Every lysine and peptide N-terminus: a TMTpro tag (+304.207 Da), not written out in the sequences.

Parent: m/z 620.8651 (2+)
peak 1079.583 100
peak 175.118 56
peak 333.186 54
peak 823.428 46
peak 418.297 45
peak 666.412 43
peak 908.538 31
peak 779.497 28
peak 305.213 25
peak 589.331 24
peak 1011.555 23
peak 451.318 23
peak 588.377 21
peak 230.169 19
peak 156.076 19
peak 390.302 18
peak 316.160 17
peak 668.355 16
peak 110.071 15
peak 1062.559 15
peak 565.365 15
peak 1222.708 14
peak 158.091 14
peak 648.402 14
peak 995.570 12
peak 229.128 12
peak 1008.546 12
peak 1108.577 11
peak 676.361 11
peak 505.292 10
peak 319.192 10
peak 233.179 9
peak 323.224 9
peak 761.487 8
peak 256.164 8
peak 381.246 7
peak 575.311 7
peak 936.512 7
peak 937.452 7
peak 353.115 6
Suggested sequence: IFTIESAR
Posterior probability: 0.99
Mods: only the fixed ones | Chemical formula: C50[13C]7H94N12[15N]2O16 | Bonds covered: 7 of 7 | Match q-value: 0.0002 | Source protein: Cytoplasmic dynein 1 heavy chain 1 (Dync1h1, Q9JHU4) | Location: 715-722 | Observed mass: 1239.716 Da | Residues the ladder does not order: none
Ions assigned:
peak 1079.583 100 <?>
peak 175.118 56 <y1>
peak 333.186 54 <y3>
peak 823.428 46 <y7>
peak 418.297 45 <b1>
peak 666.412 43 <b3>
peak 908.538 31 <b5>
peak 779.497 28 <b4>
peak 305.213 25 <whole tag>
peak 589.331 24 <?>
peak 1011.555 23 <?>
peak 451.318 23 <?>
peak 588.377 21 <?>
peak 230.169 19 <?>
peak 156.076 19 <?>
peak 390.302 18 <a1>
peak 316.160 17 <y3-NH3>
peak 668.355 16 <?>
peak 110.071 15 <?>
peak 1062.559 15 <?>
peak 565.365 15 <b2>
peak 1222.708 14 <?>
peak 158.091 14 <y1-NH3>
peak 648.402 14 <b3-H2O>
peak 995.570 12 <b6>
peak 229.128 12 <y2-NH3>
peak 1008.546 12 <?>
peak 1108.577 11 <?>
peak 676.361 11 <y6>
peak 505.292 10 <?>
peak 319.192 10 <?>
peak 233.179 9 <?>
peak 323.224 9 <?>
peak 761.487 8 <b4-H2O>
peak 256.164 8 <?>
peak 381.246 7 <?>
peak 575.311 7 <y5>
peak 936.512 7 <?>
peak 937.452 7 <?>
peak 353.115 6 <?>

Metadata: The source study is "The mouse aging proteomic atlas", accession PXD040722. Taxon: Mus musculus. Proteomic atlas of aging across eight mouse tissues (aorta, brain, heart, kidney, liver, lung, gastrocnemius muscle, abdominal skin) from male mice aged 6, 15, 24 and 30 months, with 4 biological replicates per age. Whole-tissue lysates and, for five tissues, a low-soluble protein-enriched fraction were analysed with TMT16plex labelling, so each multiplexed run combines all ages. Conditions of this sample: strain: C57BL/6J; genotype: wild type; mixed in run: ages 6, 15, 24 and 30 months. The proteins underwent trypsin digestion. Acquisition was done on Orbitrap Fusion Lumos.